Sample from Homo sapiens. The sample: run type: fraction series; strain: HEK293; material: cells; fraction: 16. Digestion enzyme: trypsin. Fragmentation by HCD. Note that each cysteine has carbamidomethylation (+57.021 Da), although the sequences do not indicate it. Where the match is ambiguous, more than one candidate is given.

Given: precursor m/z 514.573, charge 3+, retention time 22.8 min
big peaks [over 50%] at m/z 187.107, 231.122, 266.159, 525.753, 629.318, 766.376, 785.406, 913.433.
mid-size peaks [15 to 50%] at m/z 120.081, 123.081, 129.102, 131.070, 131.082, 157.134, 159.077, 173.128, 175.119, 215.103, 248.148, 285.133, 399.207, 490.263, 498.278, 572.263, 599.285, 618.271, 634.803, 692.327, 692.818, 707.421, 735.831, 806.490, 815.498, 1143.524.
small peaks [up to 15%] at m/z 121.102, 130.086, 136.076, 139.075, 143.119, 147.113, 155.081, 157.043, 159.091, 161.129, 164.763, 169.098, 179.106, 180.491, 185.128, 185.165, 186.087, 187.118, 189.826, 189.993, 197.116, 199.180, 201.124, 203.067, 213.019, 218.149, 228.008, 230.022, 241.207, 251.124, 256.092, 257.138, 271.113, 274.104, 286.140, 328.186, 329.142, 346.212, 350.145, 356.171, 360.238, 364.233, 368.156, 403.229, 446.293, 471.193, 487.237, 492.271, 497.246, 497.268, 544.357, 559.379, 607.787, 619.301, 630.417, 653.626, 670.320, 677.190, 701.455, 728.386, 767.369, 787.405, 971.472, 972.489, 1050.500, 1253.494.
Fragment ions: y1 (147.113), y2 (218.149), y3 (346.212), y4 (403.229), y5 (490.263), y6 (619.301), y7 (766.376), y8 (913.433), y9 (1050.500), y9²⁺ (525.753), y10²⁺ (599.285), y11²⁺ (634.803), y12²⁺ (692.327), y13²⁺ (735.831), b2 (159.077), b3 (274.104), y1-H2O (129.102), y1-NH3 (130.086), y2-NH3 (201.124), b3-H2O (256.092), a2 (131.082), internal AFH (356.171), imm F (120.081)
Likeliest peptide: ASDAFHFFQ[Deamidated]SGQAK
Probability correct: 0.99
Runners-up: n/a
Modifications: deamidation on Q9
Formula: C70H96N18O22
Calculated mass: 1540.6947 Da
Backbone bonds with an ion: 13 of 13
Neutral mass: 1540.697 Da
Order not fixed by the main ion series: none